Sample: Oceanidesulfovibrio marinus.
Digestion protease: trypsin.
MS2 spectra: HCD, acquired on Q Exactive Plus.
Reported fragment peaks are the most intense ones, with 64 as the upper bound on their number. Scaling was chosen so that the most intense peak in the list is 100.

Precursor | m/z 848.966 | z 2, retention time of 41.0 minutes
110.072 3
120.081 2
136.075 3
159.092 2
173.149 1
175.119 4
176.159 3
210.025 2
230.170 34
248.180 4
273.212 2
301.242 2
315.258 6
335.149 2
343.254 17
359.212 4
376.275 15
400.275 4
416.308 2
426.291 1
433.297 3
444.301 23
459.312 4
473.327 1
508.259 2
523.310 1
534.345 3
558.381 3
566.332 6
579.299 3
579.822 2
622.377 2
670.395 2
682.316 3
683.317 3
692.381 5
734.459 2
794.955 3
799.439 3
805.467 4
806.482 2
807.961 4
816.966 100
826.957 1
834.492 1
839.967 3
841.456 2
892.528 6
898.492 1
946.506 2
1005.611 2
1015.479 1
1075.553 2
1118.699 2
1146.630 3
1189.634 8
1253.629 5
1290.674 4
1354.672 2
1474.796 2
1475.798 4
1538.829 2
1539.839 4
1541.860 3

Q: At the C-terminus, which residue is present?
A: K, lysine.

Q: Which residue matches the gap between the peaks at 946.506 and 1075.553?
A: Spacing 129.047 -> glutamate (E), residue mass 129.043.

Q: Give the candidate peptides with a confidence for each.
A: (tmt)-LTPEEFEVM(ox)K(tmt), probability 99%

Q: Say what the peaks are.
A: 120.081 is imm(F), 230.170 is intact tag, 315.258 is a1, 343.254 is b1, 376.275 is y1, 416.308 is a2, 426.291 is b2-H2O, 444.301 is b2, 459.312 is y2-CH4SO, 523.310 is y2, 558.381 is y3-CH4SO, 622.377 is y3, 670.395 is b4, 799.439 is b5, 816.966 is precursor-CH4SO++, 834.492 is y5-CH4SO, 898.492 is y5, 946.506 is b6, 1075.553 is b7, 1189.634 is y8-CH4SO, 1253.629 is y8, 1290.674 is y9-CH4SO, 1354.672 is y9